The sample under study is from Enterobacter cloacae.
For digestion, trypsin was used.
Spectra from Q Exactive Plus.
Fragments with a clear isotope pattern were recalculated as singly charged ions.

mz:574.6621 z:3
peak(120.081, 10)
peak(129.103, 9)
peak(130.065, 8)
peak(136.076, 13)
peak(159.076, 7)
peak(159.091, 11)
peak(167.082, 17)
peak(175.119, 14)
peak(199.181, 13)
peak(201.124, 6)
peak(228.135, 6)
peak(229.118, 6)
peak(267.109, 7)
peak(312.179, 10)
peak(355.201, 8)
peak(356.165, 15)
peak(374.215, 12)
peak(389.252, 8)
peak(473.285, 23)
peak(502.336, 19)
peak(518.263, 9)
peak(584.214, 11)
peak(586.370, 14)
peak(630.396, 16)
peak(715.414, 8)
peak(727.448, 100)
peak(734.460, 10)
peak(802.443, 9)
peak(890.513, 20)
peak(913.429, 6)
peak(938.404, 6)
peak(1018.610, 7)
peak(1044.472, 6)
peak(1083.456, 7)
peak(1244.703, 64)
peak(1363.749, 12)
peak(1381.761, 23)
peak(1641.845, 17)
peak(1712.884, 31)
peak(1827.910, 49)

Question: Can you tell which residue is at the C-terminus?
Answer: Arginine, written R.

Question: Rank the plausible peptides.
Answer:
1. LLTHLGVWSEIVAQR (almost certain)

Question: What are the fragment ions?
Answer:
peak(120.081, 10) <?>
peak(129.103, 9) <?>
peak(130.065, 8) <?>
peak(136.076, 13) <?>
peak(159.076, 7) <?>
peak(159.091, 11) <Imm-W>
peak(167.082, 17) <?>
peak(175.119, 14) <y1>
peak(199.181, 13) <a2>
peak(201.124, 6) <?>
peak(228.135, 6) <?>
peak(229.118, 6) <?>
peak(267.109, 7) <?>
peak(312.179, 10) <?>
peak(355.201, 8) <?>
peak(356.165, 15) <?>
peak(374.215, 12) <y3>
peak(389.252, 8) <?>
peak(473.285, 23) <y4>
peak(502.336, 19) <?>
peak(518.263, 9) <?>
peak(584.214, 11) <?>
peak(586.370, 14) <y5>
peak(630.396, 16) <?>
peak(715.414, 8) <y6>
peak(727.448, 100) <?>
peak(734.460, 10) <b7>
peak(802.443, 9) <y7>
peak(890.513, 20) <?>
peak(913.429, 6) <?>
peak(938.404, 6) <?>
peak(1018.610, 7) <?>
peak(1044.472, 6) <?>
peak(1083.456, 7) <?>
peak(1244.703, 64) <?>
peak(1363.749, 12) <?>
peak(1381.761, 23) <?>
peak(1641.845, 17) <?>
peak(1712.884, 31) <?>
peak(1827.910, 49) <?>

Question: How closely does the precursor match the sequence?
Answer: Computed m/z 574.6614, giving +1.2 ppm error.